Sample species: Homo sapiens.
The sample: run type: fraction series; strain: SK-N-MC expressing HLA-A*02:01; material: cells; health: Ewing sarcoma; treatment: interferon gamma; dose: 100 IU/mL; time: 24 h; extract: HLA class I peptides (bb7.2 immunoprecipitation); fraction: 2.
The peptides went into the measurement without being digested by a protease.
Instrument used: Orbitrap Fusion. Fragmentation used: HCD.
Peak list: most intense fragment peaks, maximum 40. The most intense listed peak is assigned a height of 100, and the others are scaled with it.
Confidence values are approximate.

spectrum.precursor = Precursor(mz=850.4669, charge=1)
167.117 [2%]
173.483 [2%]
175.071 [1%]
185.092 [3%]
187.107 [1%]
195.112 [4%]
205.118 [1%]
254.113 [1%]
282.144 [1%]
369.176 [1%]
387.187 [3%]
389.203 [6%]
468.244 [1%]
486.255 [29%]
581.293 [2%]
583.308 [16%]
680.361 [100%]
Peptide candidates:
- AVPPPPSSV | almost certain, 99%
Molecular formula: C39H63N9O12; Calculated mass: 849.4596 Da; Precursor error: +0.0 ppm; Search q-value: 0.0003; Source protein: Insulin-like growth factor 2 mRNA-binding protein 1 (IGF2BP1, Q9NZI8); Taxon: Homo sapiens; Observed mass: 849.460 Da; Order not shown by the fragments: A1-V2, P6-S7, S8-V9
Ions assigned:
680.361,y7
486.255,y5
583.308,y6
389.203,y4
195.112,int PP
185.092,int PS
167.117,int PP-28
282.144,int PPS
205.118,y2
468.244,y5-18
175.071,int SS
187.107,y2-18
369.176,int PPSS